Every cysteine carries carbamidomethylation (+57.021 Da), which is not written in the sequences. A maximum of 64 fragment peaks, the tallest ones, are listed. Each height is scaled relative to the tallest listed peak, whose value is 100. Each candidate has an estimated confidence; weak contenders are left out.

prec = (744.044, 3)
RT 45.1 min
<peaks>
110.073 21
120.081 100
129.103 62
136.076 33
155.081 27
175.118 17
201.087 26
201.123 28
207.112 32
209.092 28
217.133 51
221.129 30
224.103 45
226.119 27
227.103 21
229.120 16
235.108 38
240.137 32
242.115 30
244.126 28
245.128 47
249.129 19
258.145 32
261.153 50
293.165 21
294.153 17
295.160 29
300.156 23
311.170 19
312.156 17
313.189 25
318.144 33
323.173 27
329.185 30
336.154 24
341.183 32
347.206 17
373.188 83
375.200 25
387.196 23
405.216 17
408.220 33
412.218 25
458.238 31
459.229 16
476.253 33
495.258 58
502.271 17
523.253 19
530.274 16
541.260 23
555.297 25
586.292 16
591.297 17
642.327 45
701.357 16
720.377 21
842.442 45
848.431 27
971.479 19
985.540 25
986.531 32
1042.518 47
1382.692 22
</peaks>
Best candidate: EKAFPFQPGSVAEVTFSFNK (near certain, 99%)
Modifications: none | Theoretical neutral mass: 2229.1106 Da | Intensity explained: 59% | Bonds covered: 12 of 19 | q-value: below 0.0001 | From protein: Galectin (LGALS1, G1TPZ1) | Location: 74-93
Fragment matches: immonium F = 120.081 | y1-H2O = 129.103 | int(PGS-H2O) = 224.103 | b2-H2O = 240.137 | int(PGS) = 242.115 | y2-NH3 = 244.126 | b2 = 258.145 | y2 = 261.153 | int(VAE) = 300.156 | b3-H2O = 311.170 | b3-NH3 = 312.156 | int(TFS-H2O) = 318.144 | b3 = 329.185 | int(TFS) = 336.154 | int(PGSV) = 341.183 | int(KAF) = 347.206 | int(PFQ) = 373.188 | y3 = 408.220 | int(PGSVA) = 412.218 | b4-H2O = 458.238 | b4-NH3 = 459.229 | b4 = 476.253 | y4 = 495.258 | int(PGSVAE) = 541.260 | b5-H2O = 555.297 | b11-NH3²⁺ = 586.292 | y5 = 642.327 | b6 = 720.377 | y7 = 842.442 | b7 = 848.431 | y8 = 971.479 | y9 = 1042.518 | y13 = 1382.692

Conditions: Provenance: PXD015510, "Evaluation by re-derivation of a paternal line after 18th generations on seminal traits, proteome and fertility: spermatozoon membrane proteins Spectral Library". The specimen is from Oryctolagus cuniculus cuniculus. Protease used: trypsin. The measurements were made on TripleTOF 5600.